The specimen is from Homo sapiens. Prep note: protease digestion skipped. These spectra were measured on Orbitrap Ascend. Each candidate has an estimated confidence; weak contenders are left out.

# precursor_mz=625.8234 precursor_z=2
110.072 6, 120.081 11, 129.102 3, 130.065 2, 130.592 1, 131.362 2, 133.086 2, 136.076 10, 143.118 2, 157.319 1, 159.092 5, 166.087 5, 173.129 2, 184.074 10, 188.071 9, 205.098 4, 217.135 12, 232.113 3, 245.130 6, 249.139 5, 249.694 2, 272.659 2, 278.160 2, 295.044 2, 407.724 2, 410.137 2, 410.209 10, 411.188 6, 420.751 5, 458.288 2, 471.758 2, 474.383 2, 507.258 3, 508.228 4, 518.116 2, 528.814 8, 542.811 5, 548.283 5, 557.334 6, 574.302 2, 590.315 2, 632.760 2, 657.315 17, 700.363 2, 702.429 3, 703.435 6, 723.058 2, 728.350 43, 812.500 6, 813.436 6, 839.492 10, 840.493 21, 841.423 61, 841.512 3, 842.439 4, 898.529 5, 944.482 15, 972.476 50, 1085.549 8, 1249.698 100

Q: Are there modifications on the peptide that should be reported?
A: None to report.

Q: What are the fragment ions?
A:
m/z 110.072: H immonium
m/z 120.081: F immonium
m/z 166.087: y1
m/z 410.209: y3
m/z 657.315: b5
m/z 728.350: b6
m/z 813.436: a7
m/z 841.423: b7
m/z 842.439: y7-H2O
m/z 944.482: a8
m/z 972.476: b8
m/z 1085.549: b9

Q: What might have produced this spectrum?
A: RSFEHALMLF
ID confidence: 95%
Runners-up: -

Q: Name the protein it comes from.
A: Mesoderm induction early response protein 3 (MIER3, Q7Z3K6), residues 288 to 297.

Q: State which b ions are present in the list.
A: b5, b6, b7, b8 and b9.

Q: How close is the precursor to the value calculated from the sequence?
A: Expected m/z 625.8212; deviation +3.6 ppm.